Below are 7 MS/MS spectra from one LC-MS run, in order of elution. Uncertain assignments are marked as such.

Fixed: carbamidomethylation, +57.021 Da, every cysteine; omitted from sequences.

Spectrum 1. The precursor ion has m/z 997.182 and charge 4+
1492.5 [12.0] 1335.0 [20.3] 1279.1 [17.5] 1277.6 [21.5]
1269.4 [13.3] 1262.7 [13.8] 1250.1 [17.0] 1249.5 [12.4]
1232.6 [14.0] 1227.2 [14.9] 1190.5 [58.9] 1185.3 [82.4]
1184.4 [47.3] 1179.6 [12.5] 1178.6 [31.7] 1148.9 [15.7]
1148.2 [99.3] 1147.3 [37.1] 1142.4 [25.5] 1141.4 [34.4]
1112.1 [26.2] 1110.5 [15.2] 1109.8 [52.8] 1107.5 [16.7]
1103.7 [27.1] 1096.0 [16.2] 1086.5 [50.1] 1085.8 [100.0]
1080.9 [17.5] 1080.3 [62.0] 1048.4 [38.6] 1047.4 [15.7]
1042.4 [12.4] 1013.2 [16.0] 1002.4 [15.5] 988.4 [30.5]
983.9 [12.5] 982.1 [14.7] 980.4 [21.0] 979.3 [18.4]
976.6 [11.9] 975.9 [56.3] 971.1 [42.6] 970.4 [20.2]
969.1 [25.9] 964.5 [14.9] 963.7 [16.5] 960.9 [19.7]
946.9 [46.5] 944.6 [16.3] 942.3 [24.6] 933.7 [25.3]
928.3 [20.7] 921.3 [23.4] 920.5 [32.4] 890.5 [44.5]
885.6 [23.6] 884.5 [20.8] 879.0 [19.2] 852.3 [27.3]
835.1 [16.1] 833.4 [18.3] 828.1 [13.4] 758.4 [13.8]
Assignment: DSSQQNANSQQEN(deam)GPQSNTSEEGKEADYEVVDEDKK
Estimated confidence: very low
Next best: DSSQQNANSQQENGPQSNTSEEGKEADYEVVDEDKK as its M+1 isotope - very low; DSSQQNANSQQENGPQSN(deam)TSEEGKEADYEVVDEDKK - very low
Assignments (first sequence):
ion	m/z
y23(3+)	852.3
y24(3+)	890.5
y9-NH3	1107.5
y30(3+)	1109.8
y32(3+)	1190.5
y22(2+)	1249.5
y23(2+)	1277.6
y24(2+)	1335.0

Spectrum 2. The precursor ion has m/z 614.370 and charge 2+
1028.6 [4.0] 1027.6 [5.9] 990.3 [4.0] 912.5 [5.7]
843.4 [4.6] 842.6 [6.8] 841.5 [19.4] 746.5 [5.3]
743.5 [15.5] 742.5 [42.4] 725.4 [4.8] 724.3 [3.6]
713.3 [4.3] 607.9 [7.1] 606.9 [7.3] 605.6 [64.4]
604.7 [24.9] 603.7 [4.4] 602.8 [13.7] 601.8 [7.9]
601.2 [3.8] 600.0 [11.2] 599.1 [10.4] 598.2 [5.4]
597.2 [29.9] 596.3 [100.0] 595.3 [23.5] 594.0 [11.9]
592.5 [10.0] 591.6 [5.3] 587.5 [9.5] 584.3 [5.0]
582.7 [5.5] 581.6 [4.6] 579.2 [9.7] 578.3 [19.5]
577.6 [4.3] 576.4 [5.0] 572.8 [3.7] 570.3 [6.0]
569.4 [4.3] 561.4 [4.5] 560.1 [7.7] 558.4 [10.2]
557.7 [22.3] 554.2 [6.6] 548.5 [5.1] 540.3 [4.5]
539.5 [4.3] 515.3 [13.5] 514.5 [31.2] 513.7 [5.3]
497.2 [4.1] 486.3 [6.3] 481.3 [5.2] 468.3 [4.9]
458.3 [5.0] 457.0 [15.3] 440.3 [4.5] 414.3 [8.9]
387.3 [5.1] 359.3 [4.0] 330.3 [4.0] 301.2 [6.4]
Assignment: LSN(deam)AVKVTLGPK
Estimated confidence: very high
Next best: none
Assignments:
ion	m/z
y3	301.2
a4	359.3
b4	387.3
y4	414.3
y9(2+)	457.0
b5-H2O	468.3
b5	486.3
y5-H2O	497.2
y10(2+)	514.5
y11(2+)	557.7
b6-H2O	596.3
b6-H2O iso1	597.2
parent-H2O(2+)	605.6
b7	713.3
y7-NH3	725.4
y7	742.5
y7 iso1	743.5
y8	841.5
y8 iso1	842.6
y9	912.5
y10	1027.6
y10 iso1	1028.6

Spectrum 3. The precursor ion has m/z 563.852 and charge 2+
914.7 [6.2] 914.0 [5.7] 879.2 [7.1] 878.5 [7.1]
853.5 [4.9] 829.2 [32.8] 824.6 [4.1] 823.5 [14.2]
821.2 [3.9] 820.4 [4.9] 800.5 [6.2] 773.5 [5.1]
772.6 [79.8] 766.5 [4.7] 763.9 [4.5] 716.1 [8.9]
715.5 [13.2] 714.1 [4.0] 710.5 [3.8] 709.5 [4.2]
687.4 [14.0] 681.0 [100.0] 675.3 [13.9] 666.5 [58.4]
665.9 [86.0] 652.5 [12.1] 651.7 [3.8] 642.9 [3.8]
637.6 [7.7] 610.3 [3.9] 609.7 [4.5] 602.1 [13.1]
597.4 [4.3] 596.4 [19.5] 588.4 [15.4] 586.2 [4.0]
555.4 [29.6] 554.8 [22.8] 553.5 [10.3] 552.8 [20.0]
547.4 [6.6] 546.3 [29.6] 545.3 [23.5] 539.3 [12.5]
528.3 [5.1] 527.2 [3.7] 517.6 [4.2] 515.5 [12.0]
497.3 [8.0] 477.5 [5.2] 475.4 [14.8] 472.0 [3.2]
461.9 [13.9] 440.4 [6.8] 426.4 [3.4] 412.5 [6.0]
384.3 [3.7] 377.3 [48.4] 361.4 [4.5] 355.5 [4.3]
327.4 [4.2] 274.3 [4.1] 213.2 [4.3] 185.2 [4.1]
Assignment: ALAALVLNSVR
Estimated confidence: high
Next best: none
Assignments:
ion	m/z
b2	185.2
y2	274.3
b4	327.4
y3	361.4
b5	440.4
y4	475.4
b6	539.3
parent-H2O(2+)	554.8
y5	588.4
b7	652.5
y6	687.4
b8	766.5
y7	800.5

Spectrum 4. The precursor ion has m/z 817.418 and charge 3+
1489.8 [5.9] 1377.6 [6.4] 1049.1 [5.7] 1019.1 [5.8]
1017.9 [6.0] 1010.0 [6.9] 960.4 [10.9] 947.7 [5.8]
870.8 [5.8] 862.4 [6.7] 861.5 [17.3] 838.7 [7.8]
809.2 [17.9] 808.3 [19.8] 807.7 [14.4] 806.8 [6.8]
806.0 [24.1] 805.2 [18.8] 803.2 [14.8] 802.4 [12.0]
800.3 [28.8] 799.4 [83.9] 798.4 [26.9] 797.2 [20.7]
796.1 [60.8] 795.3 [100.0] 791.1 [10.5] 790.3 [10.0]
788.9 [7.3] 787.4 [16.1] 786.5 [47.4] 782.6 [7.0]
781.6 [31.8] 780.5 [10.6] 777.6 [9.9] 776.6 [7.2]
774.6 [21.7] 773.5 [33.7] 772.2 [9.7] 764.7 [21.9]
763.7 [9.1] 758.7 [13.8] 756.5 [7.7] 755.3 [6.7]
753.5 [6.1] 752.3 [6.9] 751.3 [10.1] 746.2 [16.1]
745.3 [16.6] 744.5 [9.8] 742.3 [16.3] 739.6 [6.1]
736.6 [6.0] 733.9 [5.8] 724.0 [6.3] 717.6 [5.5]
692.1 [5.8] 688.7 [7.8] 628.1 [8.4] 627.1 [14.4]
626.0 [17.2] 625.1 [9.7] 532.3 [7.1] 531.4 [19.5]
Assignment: STLINYLSGNEIAIVSDQPGTTR as its M+1 isotope
Estimated confidence: low
Next best: STLINYLSGN(deam)EIAIVSDQPGTTR - very low
Assignments (first sequence):
ion	m/z
y5	531.4
y5 iso1	532.3
b14-H2O(2+)	736.6
b14(2+)	745.3
y14(2+)	751.3
y7-H2O	756.5
b15(2+)	795.3
b16(2+)	838.7
y8	861.5
y8 iso1	862.4
y9 or b18(2+)	960.4
b14	1489.8

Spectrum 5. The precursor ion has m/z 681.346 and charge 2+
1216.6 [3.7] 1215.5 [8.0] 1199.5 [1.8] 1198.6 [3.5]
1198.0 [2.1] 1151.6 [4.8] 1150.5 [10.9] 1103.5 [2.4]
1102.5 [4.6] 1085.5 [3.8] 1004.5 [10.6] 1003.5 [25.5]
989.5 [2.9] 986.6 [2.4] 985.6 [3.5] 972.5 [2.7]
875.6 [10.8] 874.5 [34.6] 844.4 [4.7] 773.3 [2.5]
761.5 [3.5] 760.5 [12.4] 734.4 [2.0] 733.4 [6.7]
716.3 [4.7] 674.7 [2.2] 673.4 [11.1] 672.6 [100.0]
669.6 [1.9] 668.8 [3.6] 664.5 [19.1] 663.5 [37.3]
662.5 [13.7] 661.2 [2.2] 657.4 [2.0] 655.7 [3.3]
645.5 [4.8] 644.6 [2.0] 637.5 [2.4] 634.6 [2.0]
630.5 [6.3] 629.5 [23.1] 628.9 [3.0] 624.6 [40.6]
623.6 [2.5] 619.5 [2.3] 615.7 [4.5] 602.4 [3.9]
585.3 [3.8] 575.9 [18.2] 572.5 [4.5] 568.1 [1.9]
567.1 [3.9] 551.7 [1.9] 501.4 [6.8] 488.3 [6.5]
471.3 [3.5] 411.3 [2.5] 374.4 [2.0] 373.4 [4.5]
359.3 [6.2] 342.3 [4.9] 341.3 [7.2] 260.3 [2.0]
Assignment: NPFENMGAQLLK
Estimated confidence: very high
Next best: none
Assignments:
ion	m/z
y2	260.3
b3-H2O	341.3
b3	359.3
y3	373.4
b4-NH3	471.3
b4	488.3
y4	501.4
y5	572.5
y10(2+)	575.9
b5-NH3	585.3
b5	602.4
y11(2+)	624.6
y6	629.5
y6 iso1	630.5
parent-H2O(2+)	672.6
b6-NH3	716.3
b6	733.4
b6 iso1	734.4
y7	760.5
y7 iso1	761.5
b7-NH3	773.3
b8-NH3	844.4
y8	874.5
y8 iso1	875.6
b9-NH3	972.5
y9-H2O	985.6
b9	989.5
y9	1003.5
y9 iso1	1004.5
b10-NH3	1085.5
b10	1102.5
b10 iso1	1103.5
y10	1150.5
y10 iso1	1151.6
b11-NH3	1198.6
b11-NH3 iso1	1199.5
b11	1215.5
b11 iso1	1216.6

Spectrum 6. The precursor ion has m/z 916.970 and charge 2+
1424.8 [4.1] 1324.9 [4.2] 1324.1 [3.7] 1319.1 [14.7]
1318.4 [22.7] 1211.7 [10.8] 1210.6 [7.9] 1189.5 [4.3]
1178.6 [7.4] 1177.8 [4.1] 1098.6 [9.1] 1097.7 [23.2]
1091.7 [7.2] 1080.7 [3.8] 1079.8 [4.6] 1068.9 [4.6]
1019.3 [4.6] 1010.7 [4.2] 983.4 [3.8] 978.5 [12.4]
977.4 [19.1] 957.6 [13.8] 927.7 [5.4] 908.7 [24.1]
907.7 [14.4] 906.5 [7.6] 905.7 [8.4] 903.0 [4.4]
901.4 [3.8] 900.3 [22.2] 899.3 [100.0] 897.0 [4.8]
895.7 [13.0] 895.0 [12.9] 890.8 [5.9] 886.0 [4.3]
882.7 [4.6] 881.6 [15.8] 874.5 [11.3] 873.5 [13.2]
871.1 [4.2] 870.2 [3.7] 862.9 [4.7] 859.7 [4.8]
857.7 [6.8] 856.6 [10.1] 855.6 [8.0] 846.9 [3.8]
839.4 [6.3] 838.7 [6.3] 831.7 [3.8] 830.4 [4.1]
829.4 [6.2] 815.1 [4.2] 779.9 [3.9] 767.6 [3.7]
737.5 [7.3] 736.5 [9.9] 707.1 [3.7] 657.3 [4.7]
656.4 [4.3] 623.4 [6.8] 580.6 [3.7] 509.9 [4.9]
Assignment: SALQNAASIAGLLLTTEC
Estimated confidence: high
Next best: none
Assignments:
ion	m/z
y5	623.4
b7	656.4
y6	736.5
b9-NH3	839.4
b9	856.6
b9 iso1	857.7
y8	906.5
b10	927.7
b12	1097.7
b12 iso1	1098.6
y11	1177.8
b13	1210.6
b15	1424.8

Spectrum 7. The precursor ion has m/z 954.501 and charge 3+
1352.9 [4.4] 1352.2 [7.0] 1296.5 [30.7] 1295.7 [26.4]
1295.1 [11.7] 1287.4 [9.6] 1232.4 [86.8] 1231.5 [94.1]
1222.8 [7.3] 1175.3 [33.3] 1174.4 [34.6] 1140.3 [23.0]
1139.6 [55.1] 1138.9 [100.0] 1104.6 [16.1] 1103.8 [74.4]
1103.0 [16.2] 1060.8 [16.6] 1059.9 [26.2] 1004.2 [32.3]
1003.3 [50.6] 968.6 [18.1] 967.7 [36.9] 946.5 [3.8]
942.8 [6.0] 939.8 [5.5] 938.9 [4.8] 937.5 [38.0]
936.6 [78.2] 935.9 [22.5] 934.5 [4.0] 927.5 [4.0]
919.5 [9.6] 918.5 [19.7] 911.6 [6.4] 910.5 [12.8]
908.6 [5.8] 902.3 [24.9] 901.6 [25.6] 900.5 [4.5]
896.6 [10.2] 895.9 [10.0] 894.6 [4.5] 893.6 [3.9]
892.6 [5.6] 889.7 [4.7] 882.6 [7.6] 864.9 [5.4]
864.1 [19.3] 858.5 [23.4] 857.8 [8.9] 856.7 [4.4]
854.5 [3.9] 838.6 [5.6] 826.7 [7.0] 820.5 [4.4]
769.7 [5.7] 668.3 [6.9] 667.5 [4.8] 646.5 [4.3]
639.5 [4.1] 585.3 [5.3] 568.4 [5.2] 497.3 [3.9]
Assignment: not identified

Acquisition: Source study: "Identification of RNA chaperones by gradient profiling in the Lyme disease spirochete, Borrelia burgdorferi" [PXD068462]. Sample source (organism): Borreliella burgdorferi. Gradient profiling of Borrelia burgdorferi lysate on a glycerol gradient to find RNA-binding proteins that co-sediment with small RNAs and nascent mRNAs. Proteins in each gradient fraction of one lysate were identified by label-free LC-MS/MS; candidate proteins were then tested for RNA chaperone activity in vitro. Sample conditions: run type: fraction series; strain: B31-5A4; material: cell lysate; medium: BSK-II medium; extract: glycerol gradient 10-40% fraction; fraction: fraction 7. The proteins were cleaved with trypsin. Peptides were fragmented with CID and the spectra were recorded on LTQ Orbitrap Velos. Fragment tolerance: 0.5 m/z.